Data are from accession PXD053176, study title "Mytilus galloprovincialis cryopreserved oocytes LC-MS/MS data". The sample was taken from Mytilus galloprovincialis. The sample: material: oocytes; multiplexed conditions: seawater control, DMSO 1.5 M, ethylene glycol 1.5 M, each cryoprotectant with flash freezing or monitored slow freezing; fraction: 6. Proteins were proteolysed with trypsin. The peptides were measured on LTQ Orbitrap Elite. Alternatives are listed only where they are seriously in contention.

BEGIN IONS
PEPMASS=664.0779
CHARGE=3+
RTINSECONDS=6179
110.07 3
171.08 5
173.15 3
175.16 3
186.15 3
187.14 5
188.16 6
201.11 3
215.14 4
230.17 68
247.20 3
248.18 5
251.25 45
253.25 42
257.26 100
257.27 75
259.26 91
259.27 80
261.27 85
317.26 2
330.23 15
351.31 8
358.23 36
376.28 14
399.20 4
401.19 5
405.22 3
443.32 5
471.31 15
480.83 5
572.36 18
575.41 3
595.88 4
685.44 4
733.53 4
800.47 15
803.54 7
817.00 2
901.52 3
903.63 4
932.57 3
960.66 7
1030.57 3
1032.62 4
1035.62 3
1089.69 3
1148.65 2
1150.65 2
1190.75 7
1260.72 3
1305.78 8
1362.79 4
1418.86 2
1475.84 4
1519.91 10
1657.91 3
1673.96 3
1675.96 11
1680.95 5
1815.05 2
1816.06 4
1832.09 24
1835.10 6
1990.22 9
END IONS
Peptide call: (tmt)-QITIDTEGGLK(tmt)K(tmt)
Match probability: 0.99
Formula: C80[13C]12H159N18[15N]3O26; Theoretical neutral mass: 1989.2079 Da; Precursor error: +2.0 ppm; Explained intensity: 28%; Backbone bonds with an ion: 10 of 11; Protein: Vitellogenin domain-containing protein (MGAL_10B068583, A0A8B6DJL7); Location: 1413-1424; Measured neutral mass: 1989.212 Da
Assignments: 230.17 [intact tag] | 358.23 [b1] | 572.36 [b3] | 800.47 [b5] | 330.23 [a1] | 471.31 [b2] | 376.28 [y1] | 1519.91 [y10] | 1990.22 [precursor] | 1305.78 [y8] | 960.66 [y5] | 1190.75 [y7] | 480.83 [y5^2] | 443.32 [a2] | 685.44 [b4] | 595.88 [y7^2] | 733.53 [y2] | 903.63 [y4] | 1089.69 [y6] | 1030.57 [b7] | 901.52 [b6] | 817.00 [y11^2] | 1418.86 [y9]